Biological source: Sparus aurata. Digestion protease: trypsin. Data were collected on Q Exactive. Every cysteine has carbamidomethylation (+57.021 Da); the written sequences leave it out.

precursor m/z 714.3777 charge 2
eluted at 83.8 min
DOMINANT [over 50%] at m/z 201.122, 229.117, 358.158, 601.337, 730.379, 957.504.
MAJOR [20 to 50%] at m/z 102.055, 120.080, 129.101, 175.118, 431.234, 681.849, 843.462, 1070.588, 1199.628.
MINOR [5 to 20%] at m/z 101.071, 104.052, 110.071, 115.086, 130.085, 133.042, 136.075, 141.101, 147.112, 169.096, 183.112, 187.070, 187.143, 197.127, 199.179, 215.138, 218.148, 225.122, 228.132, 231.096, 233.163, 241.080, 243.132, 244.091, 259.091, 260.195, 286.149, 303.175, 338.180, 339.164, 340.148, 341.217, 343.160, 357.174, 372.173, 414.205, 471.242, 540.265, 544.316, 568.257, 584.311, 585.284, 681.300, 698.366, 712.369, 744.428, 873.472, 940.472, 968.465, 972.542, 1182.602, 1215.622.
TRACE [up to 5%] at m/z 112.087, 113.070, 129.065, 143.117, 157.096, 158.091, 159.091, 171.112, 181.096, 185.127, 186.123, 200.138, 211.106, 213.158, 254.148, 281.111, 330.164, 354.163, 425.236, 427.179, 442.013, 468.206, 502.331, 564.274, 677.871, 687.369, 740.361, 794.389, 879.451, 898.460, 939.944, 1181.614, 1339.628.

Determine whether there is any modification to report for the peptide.
No modification to report.

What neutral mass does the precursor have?
1426.741 Da. Working: subtract the proton mass 1.00728 from the m/z, then multiply by 2.

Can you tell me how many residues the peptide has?
12 residues long.

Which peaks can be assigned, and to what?
ion	m/z
y(1) +R	175.12
y(2) +Q	303.18
y(3) +Q	431.23
y(4) +L	544.32
y(5) +G	601.34
y(6) +E	730.38
y(7) +L	843.46
y(8) +N	957.50
y(9) +L	1070.59
y(10) +E	1199.63
b(2) +VE	229.12
b(3) +E	358.16
b(4) +L	471.24
b(5) +N	585.28
b(6) +L	698.37
y(1)-NH3	158.09
y(2)-NH3	286.15
y(3)-NH3	414.21
y(5)-NH3	584.31
y(6)-H2O	712.37
y(8)-NH3	940.47
y(10)-H2O	1181.61
y(10)-NH3	1182.60
b(2)-H2O	211.11
b(3)-H2O	340.15
b(5)-NH3	568.26
a(2)	201.12
a(3)	330.16
GL-CO internal	143.12
GL internal	171.11
EG internal	187.07
LN-CO internal	200.14
EL-CO internal	215.14
EL-H2O internal	225.12
LN internal	228.13
EE-CO internal	231.10
EE-H2O internal	241.08
EL internal	243.13
EE internal	259.09
ELN-H2O internal	339.16
LNL internal	341.22
EEL-H2O internal	354.16
ELN internal	357.17
EEL internal	372.17
Q immonium	101.07
E immonium	102.06
R-NH3 immonium	112.09

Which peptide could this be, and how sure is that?
1. VEELNLEGLQQR	0.99

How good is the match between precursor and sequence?
Against the calculated m/z of 714.3781, the error is -0.5 ppm.